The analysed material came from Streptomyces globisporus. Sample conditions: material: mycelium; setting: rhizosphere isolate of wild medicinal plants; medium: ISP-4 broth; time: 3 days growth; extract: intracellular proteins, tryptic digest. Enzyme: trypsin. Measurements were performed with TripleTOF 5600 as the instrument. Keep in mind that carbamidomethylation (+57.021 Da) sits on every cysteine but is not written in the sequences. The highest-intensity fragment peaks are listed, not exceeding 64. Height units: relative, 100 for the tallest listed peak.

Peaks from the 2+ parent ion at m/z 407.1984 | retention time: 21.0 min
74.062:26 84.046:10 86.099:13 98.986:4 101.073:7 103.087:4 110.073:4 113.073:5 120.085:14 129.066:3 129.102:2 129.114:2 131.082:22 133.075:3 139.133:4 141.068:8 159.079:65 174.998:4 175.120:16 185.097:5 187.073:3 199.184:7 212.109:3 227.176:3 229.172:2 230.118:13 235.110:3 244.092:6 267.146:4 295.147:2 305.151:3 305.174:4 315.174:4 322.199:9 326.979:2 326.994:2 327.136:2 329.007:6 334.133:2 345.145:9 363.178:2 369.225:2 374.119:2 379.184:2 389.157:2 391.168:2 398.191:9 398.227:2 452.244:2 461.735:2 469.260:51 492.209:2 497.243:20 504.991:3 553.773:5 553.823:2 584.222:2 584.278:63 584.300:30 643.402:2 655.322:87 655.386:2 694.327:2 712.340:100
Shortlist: {"TGADFFR": 0.99}
Modifications: none; Share of listed intensity explained: 67%; Bonds covered: 6 of 6; Protein's organism: Streptomyces globisporus; Neutral mass: 812.382 Da; Stretches of unproven order: none
Annotated peaks: 712.340 [y6], 655.322 [y5], 159.079 [b2], 584.278 [y4], 469.260 [y3], 131.082 [a2], 175.120 [y1], 230.118 [b3], 345.145 [b4], 398.191 [precursor-H2O++], 141.068 [b2-H2O], 101.073 [int GA-CO], 244.092 [int GAD], 129.066 [int GA], 187.073 [int AD], 327.136 [b4-H2O], 492.209 [b5], 295.147 [int FF], 694.327 [y6-H2O], 129.114 [imm. R]